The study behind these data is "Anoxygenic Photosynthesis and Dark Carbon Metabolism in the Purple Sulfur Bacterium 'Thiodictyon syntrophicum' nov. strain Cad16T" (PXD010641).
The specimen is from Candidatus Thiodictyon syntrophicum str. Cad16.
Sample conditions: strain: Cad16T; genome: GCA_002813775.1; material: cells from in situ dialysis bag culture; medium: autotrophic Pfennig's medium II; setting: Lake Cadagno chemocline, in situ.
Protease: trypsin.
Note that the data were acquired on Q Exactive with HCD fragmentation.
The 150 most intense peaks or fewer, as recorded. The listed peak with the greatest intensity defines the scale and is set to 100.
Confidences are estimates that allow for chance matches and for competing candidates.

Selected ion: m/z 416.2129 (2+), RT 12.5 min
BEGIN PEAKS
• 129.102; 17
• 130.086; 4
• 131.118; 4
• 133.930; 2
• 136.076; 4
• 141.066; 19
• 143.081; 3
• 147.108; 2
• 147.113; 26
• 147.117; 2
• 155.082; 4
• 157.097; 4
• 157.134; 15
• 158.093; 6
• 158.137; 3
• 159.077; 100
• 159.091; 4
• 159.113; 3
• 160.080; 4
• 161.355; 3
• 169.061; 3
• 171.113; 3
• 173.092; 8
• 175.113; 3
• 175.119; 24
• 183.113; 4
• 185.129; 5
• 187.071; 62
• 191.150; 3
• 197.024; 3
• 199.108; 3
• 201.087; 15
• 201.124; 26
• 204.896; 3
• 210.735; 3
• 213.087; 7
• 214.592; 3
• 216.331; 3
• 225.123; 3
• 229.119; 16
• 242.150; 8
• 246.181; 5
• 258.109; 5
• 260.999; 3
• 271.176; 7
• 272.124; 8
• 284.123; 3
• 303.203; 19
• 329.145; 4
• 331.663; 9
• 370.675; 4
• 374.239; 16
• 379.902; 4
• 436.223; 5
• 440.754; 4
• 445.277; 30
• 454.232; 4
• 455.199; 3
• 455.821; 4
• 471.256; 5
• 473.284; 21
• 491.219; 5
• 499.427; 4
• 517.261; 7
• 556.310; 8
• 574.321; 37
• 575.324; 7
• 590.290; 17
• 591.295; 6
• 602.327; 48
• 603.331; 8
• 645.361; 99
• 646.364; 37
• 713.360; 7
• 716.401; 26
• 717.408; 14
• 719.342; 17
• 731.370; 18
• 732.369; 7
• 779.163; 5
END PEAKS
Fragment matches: y1 +K (147.113), y2 +V (246.181), y3 +G (303.203), y4 +A (374.239), y5 +A (445.277), y6 +E (574.321), y7 +A (645.361), y8 +A (716.401), b2 +DA (187.071), b3 +A (258.109), y1-H2O (129.102), y1-NH3 (130.086), y6-H2O (556.310), b2-H2O (169.061), a2 (159.077), int AA (143.081), int GV (157.097), int AE-CO (173.092), int AE (201.087), int AAE (272.124), int EAAG (329.145), a2 isotope (160.080), y6 isotope (575.324), y7 isotope (646.364), y8 isotope (717.408)
Leading candidate: DAAEAAGVK
Confidence in the match: 0.99
Modified residues: none | Molecular formula: C34H58N10O14 | Share of listed intensity explained: 58% | Backbone bonds with an ion: 8 of 8 | Source protein: Acetyltransferase component of pyruvate dehydrogenase complex (THSYN_01160, A0A2K8U3T0) | Residues: 370-378